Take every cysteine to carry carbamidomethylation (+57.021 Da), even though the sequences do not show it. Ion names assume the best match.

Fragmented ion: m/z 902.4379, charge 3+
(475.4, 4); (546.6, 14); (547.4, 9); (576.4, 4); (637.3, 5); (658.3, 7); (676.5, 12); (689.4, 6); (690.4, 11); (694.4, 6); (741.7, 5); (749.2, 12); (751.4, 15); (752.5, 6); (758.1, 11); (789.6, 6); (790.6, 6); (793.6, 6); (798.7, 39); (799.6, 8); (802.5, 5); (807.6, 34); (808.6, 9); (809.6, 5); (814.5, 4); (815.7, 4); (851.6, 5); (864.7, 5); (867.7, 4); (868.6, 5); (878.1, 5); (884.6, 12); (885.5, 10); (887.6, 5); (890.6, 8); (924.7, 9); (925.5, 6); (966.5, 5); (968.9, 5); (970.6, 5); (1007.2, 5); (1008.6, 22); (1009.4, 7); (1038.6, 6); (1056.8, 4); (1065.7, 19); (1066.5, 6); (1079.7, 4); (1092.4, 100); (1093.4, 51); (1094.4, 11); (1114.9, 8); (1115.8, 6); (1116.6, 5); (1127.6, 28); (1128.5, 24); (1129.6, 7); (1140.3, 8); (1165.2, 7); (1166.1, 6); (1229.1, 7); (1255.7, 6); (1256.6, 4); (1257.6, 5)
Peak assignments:
mz,ion
576.4,b5
690.4,b6
749.2,y7
758.1,b15^2
798.7,b16-H2O^2
807.6,b16^2
924.7,y18^2
1008.6,y20^2
1065.7,y21^2
1092.4,y10
1093.4,y10 M+1
1229.1,y24^2
1257.6,b12
Possible sequences:
- TFEVVNPAN[Deamidated]GKVIGSVPDMDAADTEK - 70%

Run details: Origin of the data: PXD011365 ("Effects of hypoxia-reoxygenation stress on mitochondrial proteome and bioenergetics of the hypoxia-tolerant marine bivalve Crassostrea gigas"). The analysed material came from Magallana gigas. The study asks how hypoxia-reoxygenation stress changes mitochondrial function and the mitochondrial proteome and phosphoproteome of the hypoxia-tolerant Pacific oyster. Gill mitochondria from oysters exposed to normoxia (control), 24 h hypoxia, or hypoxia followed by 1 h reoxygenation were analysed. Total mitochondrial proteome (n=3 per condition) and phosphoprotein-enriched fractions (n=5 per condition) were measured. Sample conditions: material: gill mitochondria; extract: phosphoprotein-enriched mitochondrial proteins. Proteolytic enzyme: trypsin. Fragment tolerance: 0.5 m/z.